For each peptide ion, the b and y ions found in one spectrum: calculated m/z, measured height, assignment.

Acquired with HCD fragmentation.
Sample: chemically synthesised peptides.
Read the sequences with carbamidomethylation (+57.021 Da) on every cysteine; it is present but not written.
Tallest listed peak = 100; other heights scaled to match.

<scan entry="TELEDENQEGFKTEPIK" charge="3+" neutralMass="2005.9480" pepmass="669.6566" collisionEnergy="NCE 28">
<peak_mz>147.113 231.098 260.197 344.182 357.250 460.266 473.224 486.292 524.787 587.340 588.251 588.817 645.838 710.359 715.435 767.873 832.394 862.503 888.936 919.525 953.457 1048.567 1290.669 1420.623</peak_mz>
<abundance>8 68 1 10 20 2 2 2 1 5 1 2 12 12 4 47 56 2 100 11 6 7 2 3</abundance>
<annotation>"y1" "b2" "y2" "b3" "y3" "y8²⁺" "b4" "y4" "y9²⁺" "y5" "b5" "y10²⁺" "y11²⁺" "y12²⁺" "y6" "y13²⁺" "y14²⁺" "y7" "y15²⁺" "y8" "y16²⁺" "y9" "y11" "b12"</annotation>
</scan>

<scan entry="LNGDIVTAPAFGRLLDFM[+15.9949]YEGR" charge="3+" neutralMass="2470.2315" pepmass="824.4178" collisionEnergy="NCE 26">
<peak_mz>175.119 228.134 232.140 285.156 400.183 513.267 612.335 656.854 686.838 713.383 713.396 760.372 784.420 795.890 818.350 844.417 879.935 930.459 933.377 979.993 1036.535 1094.049 1122.560 1179.581</peak_mz>
<abundance>1 14 2 4 24 8 5 1 2 1 1 1 2 2 7 56 29 100 1 96 28 10 37 7</abundance>
<annotation>"y1" "b2" "y2" "b3" "b4" "b5" "b6" "b13²⁺" "y11²⁺" "b7" "b14²⁺" "y12²⁺" "b8" "y13²⁺" "y6" "y14²⁺" "y15²⁺" "y16²⁺" "y7" "y17²⁺" "y18²⁺" "y19²⁺" "y20²⁺" "y21²⁺"</annotation>
</scan>

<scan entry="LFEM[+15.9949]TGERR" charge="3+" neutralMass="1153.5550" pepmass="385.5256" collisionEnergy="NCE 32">
<peak_mz>166.114 175.119 259.146 261.160 309.670 331.220 383.187 447.709 460.263 517.284 521.243 618.332 765.367</peak_mz>
<abundance>32 100 27 8 25 45 26 62 3 11 65 12 1</abundance>
<annotation>"y2²⁺" "y1" "y4²⁺" "b2" "y5²⁺" "y2" "y6²⁺" "y7²⁺" "y3" "y4" "y8²⁺" "y5" "y6"</annotation>
</scan>

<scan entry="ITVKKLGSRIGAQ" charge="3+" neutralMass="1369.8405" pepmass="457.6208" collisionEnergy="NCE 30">
<peak_mz>147.076 215.139 218.114 275.135 285.702 314.207 342.244 370.755 388.219 401.233 442.302 465.280 492.322 529.327 544.320 548.864 570.397 577.374 578.862 612.893 629.385 631.352 683.481 688.374 801.458 929.553 1057.648</peak_mz>
<abundance>21 16 2 1 1 1 2 1 2 1 3 17 5 40 2 1 7 5 43 23 100 6 1 33 28 17 3</abundance>
<annotation>"y1" "b2" "y2" "y3" "b5²⁺" "b3" "b6²⁺" "b7²⁺" "y4" "y8²⁺" "b4" "y9²⁺" "b9²⁺" "y10²⁺" "y5" "b10²⁺" "b5" "b11²⁺" "y11²⁺" "b12²⁺" "y12²⁺" "y6" "b6" "y7" "y8" "y9" "y10"</annotation>
</scan>

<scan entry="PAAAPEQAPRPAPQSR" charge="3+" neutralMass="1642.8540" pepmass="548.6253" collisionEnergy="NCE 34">
<peak_mz>169.097 175.119 240.134 244.135 262.151 311.171 328.180 408.224 454.757 487.262 490.275 495.262 554.305 558.299 579.307 618.826 655.352 665.325 667.352 702.871 735.378 738.389 773.908 908.506 989.516</peak_mz>
<abundance>35 5 42 1 1 12 1 1 3 2 3 1 13 1 1 3 5 1 100 33 1 91 70 1 1</abundance>
<annotation>"b2" "y1" "b3" "y4²⁺" "y2" "b4" "y6²⁺" "b5" "y8²⁺" "y4" "y9²⁺" "b10²⁺" "y10²⁺" "y5" "b12²⁺" "y11²⁺" "y6" "b7" "y12²⁺" "y13²⁺" "b15²⁺" "y14²⁺" "y15²⁺" "y8" "b10"</annotation>
</scan>

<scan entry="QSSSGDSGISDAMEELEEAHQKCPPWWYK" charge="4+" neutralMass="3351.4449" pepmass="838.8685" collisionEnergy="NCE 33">
<peak_mz>147.113 216.098 310.176 496.255 562.210 682.335 706.264 715.345 750.864 779.388 815.385 819.348 876.440 879.906 936.448 1000.970 1036.471 1065.491 1131.011 1164.566 1166.530 1267.559 1292.625 1429.683</peak_mz>
<abundance>36 17 41 38 7 15 41 19 8 22 11 9 100 12 14 14 18 18 12 20 11 10 10 8</abundance>
<annotation>"y1" "b2" "y2" "y3" "b6" "y4" "b8" "y10²⁺" "y11²⁺" "y5" "y12²⁺" "b9" "y6" "y13²⁺" "y14²⁺" "y15²⁺" "y7" "y16²⁺" "y17²⁺" "y8" "y18²⁺" "y20²⁺" "y9" "y10"</annotation>
</scan>

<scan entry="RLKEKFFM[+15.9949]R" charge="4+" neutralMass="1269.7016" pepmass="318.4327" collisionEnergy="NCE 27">
<peak_mz>175.119 235.115 264.169 268.169 270.192 317.192 322.154 328.216 372.697 398.287 401.750 437.218 469.223 475.285 501.266 527.330 616.291 655.425 744.386 873.429</peak_mz>
<abundance>36 4 11 3 100 2 31 14 19 21 17 16 35 4 5 9 59 5 3 2</abundance>
<annotation>"y1" "y3²⁺" "b4²⁺" "b6³⁺" "b2" "b7³⁺" "y2" "b5²⁺" "y5²⁺" "b3" "b6²⁺" "y6²⁺" "y3" "b7²⁺" "y7²⁺" "b4" "y4" "b5" "y5" "y6"</annotation>
</scan>

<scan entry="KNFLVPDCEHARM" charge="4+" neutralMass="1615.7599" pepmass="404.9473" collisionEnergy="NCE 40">
<peak_mz>150.058 243.145 257.631 306.159 339.141 377.197 390.214 402.168 459.681 503.298 508.208 514.255 643.298 803.329 918.356</peak_mz>
<abundance>41 40 13 33 14 65 60 33 29 94 42 100 50 68 87</abundance>
<annotation>"y1" "b2" "y4²⁺" "y2" "y8³⁺" "y3" "b3" "y6²⁺" "y7²⁺" "b4" "y8²⁺" "y4" "y5" "y6" "y7"</annotation>
</scan>

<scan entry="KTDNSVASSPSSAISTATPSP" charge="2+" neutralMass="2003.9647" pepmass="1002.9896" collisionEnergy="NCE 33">
<peak_mz>116.071 203.103 300.155 345.177 401.203 459.220 494.241 546.252 573.288 616.791 645.320 660.320 673.333 716.357 716.849 767.373 803.389 853.416 890.421 987.474 1074.506 1115.558 1161.538 1232.575 1345.659</peak_mz>
<abundance>36 38 100 3 25 2 1 3 2 7 14 2 5 13 2 2 11 3 22 2 4 2 2 13 6</abundance>
<annotation>"y1" "y2" "y3" "b3" "y4" "b4" "b10²⁺" "b5" "y6" "b13²⁺" "b6" "y7" "b14²⁺" "b7" "b15²⁺" "b16²⁺" "b8" "b18²⁺" "b9" "b10" "b11" "y12" "b12" "b13" "b14"</annotation>
</scan>

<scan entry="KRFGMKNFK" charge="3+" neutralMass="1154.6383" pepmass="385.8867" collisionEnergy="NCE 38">
<peak_mz>147.113 285.203 294.181 408.224 489.293 536.319 620.334 748.429</peak_mz>
<abundance>100 13 35 23 14 16 42 11</abundance>
<annotation>"y1" "b2" "y2" "y3" "b4" "y4" "b5" "b6"</annotation>
</scan>

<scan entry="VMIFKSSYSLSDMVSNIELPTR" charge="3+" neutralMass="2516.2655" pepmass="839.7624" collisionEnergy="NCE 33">
<peak_mz>175.119 231.116 276.167 344.200 373.219 486.303 491.269 615.346 679.837 706.396 728.430 842.473 929.505 956.491 1028.573 1043.523 1156.607 1159.614 1209.606 1274.641 1358.666 1361.673</peak_mz>
<abundance>23 39 12 13 65 38 4 54 12 6 23 25 100 9 36 12 4 17 5 8 20 8</abundance>
<annotation>"y1" "b2" "y2" "b3" "y3" "y4" "b4" "y5" "b12²⁺" "b6" "y6" "y7" "y8" "b8" "y9" "b9" "b10" "y10" "y21²⁺" "y11" "b12" "y12"</annotation>
</scan>